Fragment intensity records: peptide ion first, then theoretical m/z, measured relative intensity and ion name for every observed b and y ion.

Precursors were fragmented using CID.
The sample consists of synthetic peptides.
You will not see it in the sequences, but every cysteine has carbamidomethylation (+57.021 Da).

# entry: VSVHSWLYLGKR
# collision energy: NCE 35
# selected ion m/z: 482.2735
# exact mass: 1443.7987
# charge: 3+
  152.111 : 2 (y(2)^2)
  175.119 : 107 (y(1))
  180.621 : 17 (y(3)^2)
  187.108 : 131 (b(2))
  212.121 : 1 (b(4)^2)
  237.163 : 175 (y(4)^2)
  286.176 : 11 (b(3))
  303.214 : 78 (y(2))
  318.695 : 304 (y(5)^2)
  348.677 : 18 (b(6)^2)
  360.235 : 916 (y(3))
  375.237 : 67 (y(6)^2)
  405.219 : 217 (b(7)^2)
  423.235 : 147 (b(4))
  468.277 : 96 (y(7)^2)
  473.319 : 733 (y(4))
  486.751 : 14 (b(8)^2)
  510.267 : 29 (b(5))
  511.793 : 570 (y(8)^2)
  543.293 : 54 (b(9)^2)
  571.803 : 138 (b(10)^2)
  580.322 : 1000 (y(9)^2)
  629.856 : 869 (y(10)^2)
  636.383 : 493 (y(5))
  673.372 : 956 (y(11)^2)
  696.346 : 84 (b(6))
  749.467 : 57 (y(6))
  809.430 : 284 (b(7))
  935.546 : 29 (y(7))
  972.494 : 174 (b(8))
  1022.578 : 52 (y(8))
  1085.578 : 15 (b(9))
  1142.599 : 7 (b(10))

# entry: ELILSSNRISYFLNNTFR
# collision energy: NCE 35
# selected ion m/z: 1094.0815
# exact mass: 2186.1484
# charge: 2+
  322.187 : 37 (y(2))
  356.218 : 59 (b(3))
  423.235 : 132 (y(3))
  469.302 : 98 (b(4))
  537.278 : 132 (y(4))
  556.334 : 83 (b(5))
  557.317 : 65 (b(10)^2)
  581.288 : 107 (y(9)^2)
  643.366 : 113 (b(6))
  651.321 : 226 (y(5))
  712.383 : 122 (b(12)^2)
  715.881 : 131 (y(11)^2)
  757.409 : 104 (b(7))
  764.405 : 472 (y(6))
  768.925 : 102 (b(13)^2)
  816.418 : 220 (y(13)^2)
  911.473 : 587 (y(7))
  913.510 : 506 (b(8))
  916.476 : 203 (y(15)^2)
  933.491 : 206 (b(16)^2)
  1007.026 : 174 (b(17)^2)
  1026.594 : 326 (b(9))
  1074.537 : 293 (y(8))
  1113.626 : 282 (b(10))
  1161.569 : 1000 (y(9))
  1274.653 : 702 (y(10))
  1276.690 : 421 (b(11))
  1423.758 : 378 (b(12))
  1430.754 : 51 (y(11))
  1536.842 : 524 (b(13))
  1631.829 : 69 (y(13))
  1831.945 : 10 (y(15))
  1865.976 : 125 (b(16))
  1945.029 : 43 (y(16))

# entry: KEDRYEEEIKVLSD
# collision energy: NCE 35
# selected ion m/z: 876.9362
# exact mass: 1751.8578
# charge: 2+
  258.145 : 2 (b(2))
  334.161 : 5 (y(3))
  373.172 : 19 (b(3))
  402.229 : 1 (y(7)^2)
  433.229 : 11 (y(4))
  466.750 : 2 (y(8)^2)
  475.714 : 4 (b(7)^2)
  529.273 : 18 (b(4))
  531.272 : 7 (y(9)^2)
  540.236 : 41 (b(8)^2)
  561.324 : 79 (y(5))
  596.778 : 145 (b(9)^2)
  660.825 : 261 (b(10)^2)
  674.408 : 64 (y(6))
  690.854 : 18 (y(11)^2)
  692.336 : 52 (b(5))
  710.359 : 833 (b(11)^2)
  748.367 : 100 (y(12)^2)
  766.901 : 1000 (b(12)^2)
  803.451 : 37 (y(7))
  810.417 : 439 (b(13)^2)
  812.889 : 48 (y(13)^2)
  821.379 : 83 (b(6))
  932.494 : 26 (y(8))
  950.421 : 82 (b(7))
  1061.536 : 11 (y(9))
  1079.464 : 181 (b(8))
  1192.548 : 316 (b(9))
  1224.599 : 10 (y(10))
  1320.643 : 130 (b(10))
  1380.701 : 37 (y(11))
  1419.711 : 20 (b(11))
  1495.728 : 17 (y(12))
  1532.796 : 1 (b(12))
  1624.770 : 2 (y(13))

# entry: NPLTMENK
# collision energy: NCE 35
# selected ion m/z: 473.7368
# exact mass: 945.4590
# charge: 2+
  147.113 : 31 (y(1))
  212.103 : 227 (b(2))
  261.123 : 222 (y(4)^2)
  261.156 : 222 (y(2))
  325.187 : 324 (b(3))
  368.189 : 138 (y(6)^2)
  390.198 : 213 (y(3))
  416.715 : 1000 (y(7)^2)
  426.235 : 328 (b(4))
  521.239 : 388 (y(4))
  557.275 : 25 (b(5))
  622.286 : 903 (y(5))
  686.318 : 191 (b(6))
  735.371 : 371 (y(6))
  800.361 : 35 (b(7))
  832.423 : 30 (y(7))

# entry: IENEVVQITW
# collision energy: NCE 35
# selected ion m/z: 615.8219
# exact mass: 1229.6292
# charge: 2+
  205.097 : 299 (y(1))
  243.134 : 37 (b(2))
  306.145 : 301 (y(2))
  357.177 : 15 (b(3))
  419.229 : 111 (y(3))
  486.219 : 57 (b(4))
  547.287 : 1000 (y(4))
  585.288 : 404 (b(5))
  646.356 : 232 (y(5))
  684.356 : 918 (b(6))
  745.424 : 36 (y(6))
  812.415 : 143 (b(7))
  874.467 : 15 (y(7))
  925.499 : 216 (b(8))
  988.510 : 18 (y(8))
  1026.547 : 448 (b(9))
  1117.552 : 4 (y(9))